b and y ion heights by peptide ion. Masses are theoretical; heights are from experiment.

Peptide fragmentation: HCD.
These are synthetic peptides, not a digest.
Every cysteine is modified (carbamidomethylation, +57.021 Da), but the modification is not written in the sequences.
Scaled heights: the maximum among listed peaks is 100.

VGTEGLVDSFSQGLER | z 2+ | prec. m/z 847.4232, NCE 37
157.097 : 13 "b2" / 175.119 : 37 "y1" / 258.145 : 16 "b3"
304.162 : 8 "y2" / 387.187 : 4 "b4" / 417.246 : 4 "y3"
444.209 : 4 "b5" / 474.267 : 20 "y4" / 557.293 : 4 "b6"
602.326 : 10 "y5" / 654.333 : 2 "y12++" / 689.358 : 30 "y6"
836.426 : 19 "y7" / 923.458 : 89 "y8" / 1038.485 : 100 "y9"
1137.553 : 79 "y10" / 1250.638 : 14 "y11" / 1307.659 : 40 "y12"
1436.702 : 6 "y13" / 1537.749 : 1 "y14" / 1594.771 : 2 "y15"

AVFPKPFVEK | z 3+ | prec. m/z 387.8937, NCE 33
147.113 : 15 "y1" / 171.113 : 16 "b2" / 276.155 : 13 "y2"
310.176 : 4 "y5++" / 374.224 : 6 "y6++" / 375.224 : 16 "y3"
422.750 : 20 "y7++" / 496.284 : 9 "y8++" / 522.292 : 8 "y4"
619.345 : 100 "y5" / 747.440 : 16 "y6" / 844.493 : 12 "y7"

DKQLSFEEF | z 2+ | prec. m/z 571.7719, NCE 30
166.086 : 100 "y1" / 244.129 : 7 "b2" / 295.129 : 9 "y2"
372.188 : 7 "b3" / 424.171 : 5 "y3" / 485.272 : 22 "b4"
572.304 : 12 "b5" / 658.272 : 2 "y5" / 719.372 : 8 "b6"
848.415 : 14 "b7"

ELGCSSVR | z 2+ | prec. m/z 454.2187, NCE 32
175.119 : 19 "y1" / 243.134 : 6 "b2" / 274.187 : 6 "y2"
304.645 : 9 "y5++" / 333.155 : 2 "y6++" / 361.219 : 21 "y3"
389.697 : 2 "y7++" / 448.251 : 75 "y4" / 608.282 : 18 "y5"
665.304 : 100 "y6" / 778.388 : 4 "y7"